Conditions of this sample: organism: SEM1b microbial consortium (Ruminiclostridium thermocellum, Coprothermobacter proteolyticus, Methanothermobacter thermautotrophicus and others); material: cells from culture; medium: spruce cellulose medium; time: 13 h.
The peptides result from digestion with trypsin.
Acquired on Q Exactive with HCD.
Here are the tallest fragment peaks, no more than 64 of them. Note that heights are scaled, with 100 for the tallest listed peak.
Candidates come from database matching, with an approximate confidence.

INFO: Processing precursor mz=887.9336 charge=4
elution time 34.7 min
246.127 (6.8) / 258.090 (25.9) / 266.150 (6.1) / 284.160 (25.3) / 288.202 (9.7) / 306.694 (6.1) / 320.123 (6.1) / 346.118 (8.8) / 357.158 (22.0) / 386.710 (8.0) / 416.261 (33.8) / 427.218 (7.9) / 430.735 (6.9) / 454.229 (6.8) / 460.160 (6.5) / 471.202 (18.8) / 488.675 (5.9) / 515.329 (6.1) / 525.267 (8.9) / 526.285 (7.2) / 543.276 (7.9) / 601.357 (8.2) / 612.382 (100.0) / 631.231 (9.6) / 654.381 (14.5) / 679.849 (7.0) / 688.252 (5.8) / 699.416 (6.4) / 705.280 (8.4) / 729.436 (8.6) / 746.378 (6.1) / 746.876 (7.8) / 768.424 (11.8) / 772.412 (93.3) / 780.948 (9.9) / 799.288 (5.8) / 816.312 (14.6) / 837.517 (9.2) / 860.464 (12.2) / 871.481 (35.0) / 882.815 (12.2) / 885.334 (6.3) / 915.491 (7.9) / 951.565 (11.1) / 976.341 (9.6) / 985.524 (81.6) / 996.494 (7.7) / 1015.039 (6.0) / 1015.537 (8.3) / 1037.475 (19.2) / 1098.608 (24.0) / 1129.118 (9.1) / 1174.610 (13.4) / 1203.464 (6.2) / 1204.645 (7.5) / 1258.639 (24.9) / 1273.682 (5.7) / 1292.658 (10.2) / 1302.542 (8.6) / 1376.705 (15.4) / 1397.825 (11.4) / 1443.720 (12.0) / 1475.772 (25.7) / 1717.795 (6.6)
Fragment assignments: int PC(+57.02) at 258.090, b3-H2O at 284.160, y2 at 288.202, y6 2+ at 306.694, int C(+57.02)GQ at 346.118, int VPC(+57.02) at 357.158, y7 2+ at 386.710, y4 at 416.261, int PLSE at 427.218, int NC(+57.02)GQ at 460.160, int PC(+57.02)VN at 471.202, y5 at 515.329, int PLSEV at 526.285, b6-H2O at 543.276, y6 at 612.382, int PC(+57.02)VNC(+57.02) at 631.231, b13-H2O 2+ at 679.849, int PC(+57.02)VNC(+57.02)G at 688.252, y7 at 772.412, y8 at 871.481, y9 at 985.524, y18 2+ at 1037.475, y10 at 1098.608, y11 at 1258.639, b13 at 1376.705, y13 at 1443.720, b14 at 1475.772, y15 at 1717.795
Leading candidate: TTVSTAFNKPLSEVPC(+57.02)VNC(+57.02)GQC(+57.02)INVC(+57.02)PVGALR
ID confidence: 0.90
Calculated mass: 3547.7044 Da
Bond coverage: 13 of 31
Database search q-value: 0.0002
Protein match: Hydrogenase, Fe-only (Cthe_0342, A3DCA1)
Protein positions: 176-207
Species: Acetivibrio thermocellus
Neutral mass: 3547.705 Da
Order not fixed by the main ion series: T1-E13, P15-V17, N18-C19, G20-Q21, G29-A30, L31-R32